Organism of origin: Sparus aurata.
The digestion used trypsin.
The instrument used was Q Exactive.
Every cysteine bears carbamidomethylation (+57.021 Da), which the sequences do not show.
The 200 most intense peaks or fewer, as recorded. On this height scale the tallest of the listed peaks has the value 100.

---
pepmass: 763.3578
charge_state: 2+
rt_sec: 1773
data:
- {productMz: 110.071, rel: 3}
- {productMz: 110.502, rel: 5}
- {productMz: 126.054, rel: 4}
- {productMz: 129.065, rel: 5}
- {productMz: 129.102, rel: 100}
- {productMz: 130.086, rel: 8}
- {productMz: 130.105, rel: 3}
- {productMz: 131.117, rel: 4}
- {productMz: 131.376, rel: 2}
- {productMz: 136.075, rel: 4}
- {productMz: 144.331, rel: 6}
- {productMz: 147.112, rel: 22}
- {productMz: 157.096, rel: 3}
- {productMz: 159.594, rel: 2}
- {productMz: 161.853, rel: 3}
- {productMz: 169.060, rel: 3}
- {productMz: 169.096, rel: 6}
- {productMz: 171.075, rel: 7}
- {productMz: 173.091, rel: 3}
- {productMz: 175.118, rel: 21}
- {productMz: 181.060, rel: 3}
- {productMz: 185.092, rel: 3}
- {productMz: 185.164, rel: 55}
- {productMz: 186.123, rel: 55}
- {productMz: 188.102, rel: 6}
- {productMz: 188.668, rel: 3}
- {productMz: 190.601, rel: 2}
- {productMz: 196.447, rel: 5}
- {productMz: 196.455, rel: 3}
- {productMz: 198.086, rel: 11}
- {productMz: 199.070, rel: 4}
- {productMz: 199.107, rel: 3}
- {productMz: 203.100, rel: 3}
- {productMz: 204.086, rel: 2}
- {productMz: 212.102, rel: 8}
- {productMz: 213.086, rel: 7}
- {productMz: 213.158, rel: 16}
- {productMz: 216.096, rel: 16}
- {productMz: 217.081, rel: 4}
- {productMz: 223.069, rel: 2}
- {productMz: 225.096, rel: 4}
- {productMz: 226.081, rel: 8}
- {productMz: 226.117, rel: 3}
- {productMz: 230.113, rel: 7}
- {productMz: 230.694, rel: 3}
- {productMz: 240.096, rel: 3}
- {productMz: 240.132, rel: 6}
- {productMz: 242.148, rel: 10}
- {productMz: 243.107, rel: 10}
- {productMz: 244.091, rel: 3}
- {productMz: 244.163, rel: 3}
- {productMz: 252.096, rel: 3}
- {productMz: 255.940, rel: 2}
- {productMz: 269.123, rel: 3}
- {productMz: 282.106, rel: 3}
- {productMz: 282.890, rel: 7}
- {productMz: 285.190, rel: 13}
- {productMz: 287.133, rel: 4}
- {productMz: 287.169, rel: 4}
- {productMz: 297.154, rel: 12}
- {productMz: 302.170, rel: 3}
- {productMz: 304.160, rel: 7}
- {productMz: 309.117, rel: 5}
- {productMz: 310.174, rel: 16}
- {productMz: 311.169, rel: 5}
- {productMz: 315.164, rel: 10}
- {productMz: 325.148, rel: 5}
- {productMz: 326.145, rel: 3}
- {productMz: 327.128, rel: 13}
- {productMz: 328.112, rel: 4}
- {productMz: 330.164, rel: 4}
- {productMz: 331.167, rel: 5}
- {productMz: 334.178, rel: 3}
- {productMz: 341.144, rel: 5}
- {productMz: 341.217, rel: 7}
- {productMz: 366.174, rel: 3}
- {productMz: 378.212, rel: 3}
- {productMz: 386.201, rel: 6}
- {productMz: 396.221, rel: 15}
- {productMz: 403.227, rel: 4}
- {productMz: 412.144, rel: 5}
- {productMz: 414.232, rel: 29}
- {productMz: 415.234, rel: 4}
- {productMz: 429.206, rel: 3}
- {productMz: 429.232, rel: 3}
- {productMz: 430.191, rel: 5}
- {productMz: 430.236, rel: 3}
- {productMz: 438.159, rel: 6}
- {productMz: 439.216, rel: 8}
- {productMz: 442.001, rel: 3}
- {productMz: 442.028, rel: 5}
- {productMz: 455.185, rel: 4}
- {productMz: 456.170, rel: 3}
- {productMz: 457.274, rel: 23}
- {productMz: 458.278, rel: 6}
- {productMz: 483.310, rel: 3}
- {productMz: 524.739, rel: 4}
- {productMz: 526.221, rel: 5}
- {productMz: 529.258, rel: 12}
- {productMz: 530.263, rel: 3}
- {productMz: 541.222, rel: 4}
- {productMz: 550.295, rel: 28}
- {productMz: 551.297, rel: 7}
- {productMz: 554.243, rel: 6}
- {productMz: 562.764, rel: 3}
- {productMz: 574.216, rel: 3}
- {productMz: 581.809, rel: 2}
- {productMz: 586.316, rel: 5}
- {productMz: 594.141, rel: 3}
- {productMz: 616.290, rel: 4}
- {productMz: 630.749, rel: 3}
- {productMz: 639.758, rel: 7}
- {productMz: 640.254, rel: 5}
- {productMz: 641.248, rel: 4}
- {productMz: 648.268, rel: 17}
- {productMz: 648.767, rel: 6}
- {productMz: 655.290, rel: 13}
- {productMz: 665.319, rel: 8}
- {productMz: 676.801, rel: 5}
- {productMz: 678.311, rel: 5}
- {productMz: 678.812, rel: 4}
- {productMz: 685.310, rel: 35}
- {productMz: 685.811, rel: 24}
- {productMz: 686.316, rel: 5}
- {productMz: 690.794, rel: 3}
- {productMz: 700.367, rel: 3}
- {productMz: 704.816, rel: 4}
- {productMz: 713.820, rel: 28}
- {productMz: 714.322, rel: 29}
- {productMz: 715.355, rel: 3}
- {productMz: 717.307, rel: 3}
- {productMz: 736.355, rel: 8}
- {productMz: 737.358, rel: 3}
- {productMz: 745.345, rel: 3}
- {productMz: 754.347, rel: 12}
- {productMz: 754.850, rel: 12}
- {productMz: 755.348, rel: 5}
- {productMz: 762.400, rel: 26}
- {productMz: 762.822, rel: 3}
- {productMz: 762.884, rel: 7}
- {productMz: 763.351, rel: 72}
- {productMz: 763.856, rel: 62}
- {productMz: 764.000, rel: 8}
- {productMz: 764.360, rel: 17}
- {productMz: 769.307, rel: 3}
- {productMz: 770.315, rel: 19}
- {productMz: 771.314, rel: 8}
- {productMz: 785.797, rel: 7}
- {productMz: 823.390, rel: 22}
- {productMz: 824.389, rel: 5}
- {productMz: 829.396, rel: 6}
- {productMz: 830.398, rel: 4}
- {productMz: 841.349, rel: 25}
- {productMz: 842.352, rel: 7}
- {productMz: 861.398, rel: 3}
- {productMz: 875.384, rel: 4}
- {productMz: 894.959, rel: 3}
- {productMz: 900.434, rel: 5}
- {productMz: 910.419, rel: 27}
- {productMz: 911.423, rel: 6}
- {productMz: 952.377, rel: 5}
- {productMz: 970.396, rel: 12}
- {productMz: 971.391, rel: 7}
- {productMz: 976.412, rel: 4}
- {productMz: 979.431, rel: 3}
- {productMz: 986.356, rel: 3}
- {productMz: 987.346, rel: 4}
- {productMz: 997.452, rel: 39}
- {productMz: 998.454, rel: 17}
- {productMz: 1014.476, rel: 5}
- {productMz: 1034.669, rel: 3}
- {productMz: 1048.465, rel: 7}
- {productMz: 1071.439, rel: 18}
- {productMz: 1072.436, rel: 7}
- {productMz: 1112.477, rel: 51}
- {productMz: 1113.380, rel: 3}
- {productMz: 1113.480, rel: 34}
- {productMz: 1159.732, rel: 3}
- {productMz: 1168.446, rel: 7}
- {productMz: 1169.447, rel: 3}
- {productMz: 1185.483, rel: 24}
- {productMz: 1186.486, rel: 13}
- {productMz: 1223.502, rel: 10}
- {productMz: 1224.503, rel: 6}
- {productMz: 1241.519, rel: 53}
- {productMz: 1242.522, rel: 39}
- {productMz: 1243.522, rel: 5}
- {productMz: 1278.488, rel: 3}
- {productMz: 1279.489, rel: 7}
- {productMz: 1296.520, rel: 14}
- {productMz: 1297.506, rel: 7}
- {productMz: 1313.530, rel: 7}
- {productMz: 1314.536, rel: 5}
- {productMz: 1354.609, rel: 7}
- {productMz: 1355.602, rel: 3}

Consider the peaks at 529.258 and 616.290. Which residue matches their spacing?
The interval measures 87.032 and matches serine (S), residue mass 87.032.

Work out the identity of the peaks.
a2: 129.10
a2 iso1: 130.11
b2: 157.10
y1: 175.12
internal-GK: 186.12
b3: 285.19
y2-NH3: 287.13
internal-GKE-H2O: 297.15
y2: 304.16
internal-GKE: 315.16
y3-NH3: 386.20
b4-H2O: 396.22
y3: 403.23
b4: 414.23
b4 iso1: 415.23
internal-GKED: 430.19
b5: 529.26
b5 iso1: 530.26
y4: 550.30
y4 iso1: 551.30
b6: 616.29
y5: 665.32
y12-NH3++: 676.80
y12++: 685.31
y12++ iso1: 685.81
y12++ iso2: 686.32
y13-H2O++: 704.82
y13++: 713.82
y13++ iso1: 714.32
y6: 736.36
y6 iso1: 737.36
parent-H2O++: 754.35
parent-H2O++ iso1: 754.85
parent-H2O++ iso2: 755.35
parent++: 763.35
parent++ iso1: 763.86
parent++ iso2: 764.36
y7: 823.39
y7 iso1: 824.39
y8: 910.42
y8 iso1: 911.42
b10: 976.41
y9: 997.45
y9 iso1: 998.45
y10: 1112.48
y10 iso1: 1113.48
y11-H2O: 1223.50
y11-H2O iso1: 1224.50
y11: 1241.52
y11 iso1: 1242.52
y11 iso2: 1243.52

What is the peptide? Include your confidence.
VGKEDSSSADFVER (confident)

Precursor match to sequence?
The calculated m/z comes out at 763.3601, for an error of -3.0 ppm.

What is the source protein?
Sorting nexin-1 (SNX1, A0A671VPE9), residues 513 to 526.